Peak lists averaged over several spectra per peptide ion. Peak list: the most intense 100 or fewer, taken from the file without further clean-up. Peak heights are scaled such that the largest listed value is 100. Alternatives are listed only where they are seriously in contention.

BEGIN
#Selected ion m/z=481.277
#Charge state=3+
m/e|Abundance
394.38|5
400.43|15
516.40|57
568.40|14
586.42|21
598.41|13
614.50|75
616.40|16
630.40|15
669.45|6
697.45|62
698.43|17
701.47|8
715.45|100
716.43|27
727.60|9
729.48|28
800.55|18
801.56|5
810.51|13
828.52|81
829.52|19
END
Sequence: VVHYSELVNIIR, probability 90%
Calculated mass: 1440.8089 Da
Explained intensity: 70%
Backbone bonds with an ion: 3 of 11
Order not fixed by the main ion series: V1-S5, V8-R12
Matched peaks:
- b(6), 715.45
- b(7), 828.52
- y(5), 614.50
- b(6)-18, 697.45
- b(6)+i, 716.43
- b(5), 586.42
- b(7)+i, 829.52
- b(6)-18+i, 698.43
- b(5)-18, 568.40
- b(7)-18, 810.51
- y(6), 727.60

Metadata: The sample material stems from Zea mays. Frag. method: HCD. Fragment tolerance: 0.5 m/z.